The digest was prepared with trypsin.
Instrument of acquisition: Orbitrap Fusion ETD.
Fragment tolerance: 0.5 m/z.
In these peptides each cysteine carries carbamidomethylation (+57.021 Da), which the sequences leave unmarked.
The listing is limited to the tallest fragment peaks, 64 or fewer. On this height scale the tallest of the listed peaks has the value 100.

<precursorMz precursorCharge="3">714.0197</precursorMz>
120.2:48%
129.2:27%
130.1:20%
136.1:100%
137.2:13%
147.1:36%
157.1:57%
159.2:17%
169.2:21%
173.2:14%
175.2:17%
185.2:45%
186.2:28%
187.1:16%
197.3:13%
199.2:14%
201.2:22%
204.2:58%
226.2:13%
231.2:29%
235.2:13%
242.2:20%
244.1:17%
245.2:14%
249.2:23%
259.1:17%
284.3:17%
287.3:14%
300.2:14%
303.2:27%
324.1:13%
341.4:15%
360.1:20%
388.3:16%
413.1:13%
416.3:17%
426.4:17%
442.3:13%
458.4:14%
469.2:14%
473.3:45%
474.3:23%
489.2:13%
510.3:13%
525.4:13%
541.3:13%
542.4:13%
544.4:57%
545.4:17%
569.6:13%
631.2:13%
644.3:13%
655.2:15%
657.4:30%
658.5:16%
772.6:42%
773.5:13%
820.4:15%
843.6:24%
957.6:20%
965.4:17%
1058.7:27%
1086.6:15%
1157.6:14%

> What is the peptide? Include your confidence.
ALFTEEEYAENADLAGLVGK, high, 99%

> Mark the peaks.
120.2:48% [Imm-F]
129.2:27% [n/a]
130.1:20% [n/a]
136.1:100% [Imm-Y]
137.2:13% [n/a]
147.1:36% [y(1)]
157.1:57% [a(2)]
159.2:17% [n/a]
169.2:21% [n/a]
173.2:14% [n/a]
175.2:17% [n/a]
185.2:45% [b(2)]
186.2:28% [n/a]
187.1:16% [n/a]
197.3:13% [n/a]
199.2:14% [n/a]
201.2:22% [n/a]
204.2:58% [y(2)]
226.2:13% [n/a]
231.2:29% [n/a]
235.2:13% [n/a]
242.2:20% [n/a]
244.1:17% [n/a]
245.2:14% [n/a]
249.2:23% [n/a]
259.1:17% [n/a]
284.3:17% [n/a]
287.3:14% [n/a]
300.2:14% [n/a]
303.2:27% [y(3)]
324.1:13% [n/a]
341.4:15% [n/a]
360.1:20% [n/a]
388.3:16% [n/a]
413.1:13% [n/a]
416.3:17% [y(4)]
426.4:17% [n/a]
442.3:13% [n/a]
458.4:14% [n/a]
469.2:14% [n/a]
473.3:45% [y(5)]
474.3:23% [n/a]
489.2:13% [n/a]
510.3:13% [n/a]
525.4:13% [n/a]
541.3:13% [n/a]
542.4:13% [n/a]
544.4:57% [y(6)]
545.4:17% [y(6) M+1]
569.6:13% [n/a]
631.2:13% [n/a]
644.3:13% [n/a]
655.2:15% [n/a]
657.4:30% [y(7)]
658.5:16% [y(7) M+1]
772.6:42% [y(8)]
773.5:13% [y(8) M+1]
820.4:15% [b(7)]
843.6:24% [y(9)]
957.6:20% [y(10)]
965.4:17% [b(8)-H2O]
1058.7:27% [n/a]
1086.6:15% [y(11)]
1157.6:14% [y(12)]

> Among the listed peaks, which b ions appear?
b2 and b7.

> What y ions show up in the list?
y1, y2, y3, y4, y5, y6, y7, y8, y9, y10, y11 and y12.

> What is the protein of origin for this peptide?
Polyribonucleotide nucleotidyltransferase (pnp, A0AAC9CYT4, Flavobacterium anhuiense), residues 283 to 302.

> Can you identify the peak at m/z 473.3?
m/z 473.3 is labelled y(5), which refers to the last 5 residues (GLVGK), charge 1+.